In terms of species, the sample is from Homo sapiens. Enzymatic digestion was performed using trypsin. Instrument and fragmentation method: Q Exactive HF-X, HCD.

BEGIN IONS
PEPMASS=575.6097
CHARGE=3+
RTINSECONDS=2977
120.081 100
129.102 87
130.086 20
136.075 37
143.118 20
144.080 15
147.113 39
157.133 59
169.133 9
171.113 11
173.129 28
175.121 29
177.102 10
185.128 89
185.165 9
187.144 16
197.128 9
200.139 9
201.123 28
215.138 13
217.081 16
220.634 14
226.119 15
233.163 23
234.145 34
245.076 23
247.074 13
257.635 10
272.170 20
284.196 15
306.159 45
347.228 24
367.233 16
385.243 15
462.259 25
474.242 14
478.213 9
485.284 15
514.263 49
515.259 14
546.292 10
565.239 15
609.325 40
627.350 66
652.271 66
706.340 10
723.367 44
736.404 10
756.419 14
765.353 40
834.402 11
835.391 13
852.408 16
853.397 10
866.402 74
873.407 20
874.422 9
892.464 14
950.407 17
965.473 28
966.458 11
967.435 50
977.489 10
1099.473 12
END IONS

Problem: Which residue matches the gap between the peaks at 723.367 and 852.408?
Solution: Gap: 129.041 | Match: glutamate (E) | Residue mass: 129.043

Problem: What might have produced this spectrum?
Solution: KQQELMDENFDLSK 99%

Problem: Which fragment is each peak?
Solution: 120.08 is b2-H2O 2+ | 129.10 is y1-H2O | 130.09 is y1-NH3 | 147.11 is y1 | 234.15 is y2 | 257.64 is b4 2+ | 347.23 is y3 | 462.26 is y4 | 514.26 is b4 | 609.33 is y5 | 627.35 is b5 | 706.34 is y6-NH3 | 723.37 is y6 | 834.40 is y7-H2O | 835.39 is y7-NH3 | 852.41 is y7 | 873.41 is b7 | 950.41 is y8-NH3 | 967.44 is y8 | 1099.47 is b9-NH3

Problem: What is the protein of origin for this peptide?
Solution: Calcium-binding and coiled-coil domain-containing protein 2 (CALCOCO2, Q13137), residues 299 to 312.

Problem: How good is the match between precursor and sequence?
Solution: Taking 575.6102 as the calculated m/z, the error equals -0.8 ppm.